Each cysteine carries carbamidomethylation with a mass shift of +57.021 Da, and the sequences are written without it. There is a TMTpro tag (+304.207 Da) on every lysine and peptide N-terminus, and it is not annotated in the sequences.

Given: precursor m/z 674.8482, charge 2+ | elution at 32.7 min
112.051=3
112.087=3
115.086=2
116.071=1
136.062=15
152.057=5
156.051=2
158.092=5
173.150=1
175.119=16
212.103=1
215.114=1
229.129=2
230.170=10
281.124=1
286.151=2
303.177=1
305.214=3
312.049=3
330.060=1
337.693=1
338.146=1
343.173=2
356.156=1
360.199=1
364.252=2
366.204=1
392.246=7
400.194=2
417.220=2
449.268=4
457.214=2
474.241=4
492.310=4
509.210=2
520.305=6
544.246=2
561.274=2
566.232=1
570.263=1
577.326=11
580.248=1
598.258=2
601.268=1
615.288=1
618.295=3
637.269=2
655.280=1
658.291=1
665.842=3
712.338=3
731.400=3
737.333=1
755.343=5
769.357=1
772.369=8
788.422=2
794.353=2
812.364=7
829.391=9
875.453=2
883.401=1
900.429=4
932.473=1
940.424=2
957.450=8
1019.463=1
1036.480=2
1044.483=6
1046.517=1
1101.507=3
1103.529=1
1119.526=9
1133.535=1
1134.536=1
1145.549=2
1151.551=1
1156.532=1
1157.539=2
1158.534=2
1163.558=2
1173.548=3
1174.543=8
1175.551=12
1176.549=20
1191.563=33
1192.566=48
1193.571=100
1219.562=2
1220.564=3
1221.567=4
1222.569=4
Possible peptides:
1. SGAGPGGSGGGGAR 99%
PTMs: only the fixed ones
Theoretical neutral mass: 1347.6816 Da
Matched intensity: 31%
Protein match: Translation initiation factor eIF2B subunit epsilon (EIF2B5, Q13144)
Location: 20-33
Organism: Homo sapiens
Stretches of unproven order: P5-G6
Fragment matches:
- y1, 175.119
- b4, 577.326
- y11, 829.391
- y13, 957.450
- y10, 772.369
- b1, 392.246
- y11-NH3, 812.364
- b3, 520.305
- y10-NH3, 755.343
- y1-NH3, 158.092
- a3, 492.310
- b2, 449.268
- y6, 474.241
- y12, 900.429
- intact tag, 305.214
- Imm-R-NH3, 112.087
- y8, 618.295
- b6, 731.400
- precursor-H2O^2+, 665.842
- y5, 417.220
- b7, 788.422
- y7, 561.274
- y3-NH3, 286.151
- y4-NH3, 343.173
- a1, 364.252
- y6-NH3, 457.214
- y2-NH3, 229.129
- y13-NH3, 940.424
- b8, 875.453
- y5-NH3, 400.194
- y7-NH3, 544.246
- y4, 360.199
- b12, 1103.529
- y9-NH3, 658.291
- y3, 303.177
- y8-NH3, 601.268
- internal-PGGSG, 356.156
- internal-GPG, 212.103
- b9, 932.473
- b11, 1046.517
- y12-NH3, 883.401

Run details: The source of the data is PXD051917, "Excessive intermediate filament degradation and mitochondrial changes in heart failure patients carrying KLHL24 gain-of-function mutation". Species sampled: Homo sapiens. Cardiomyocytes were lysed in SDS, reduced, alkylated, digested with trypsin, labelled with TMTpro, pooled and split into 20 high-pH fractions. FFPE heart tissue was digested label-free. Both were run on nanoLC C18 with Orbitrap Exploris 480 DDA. Peptides were generated by digestion with trypsin. MS2 spectra: HCD, acquired on Orbitrap Exploris 480.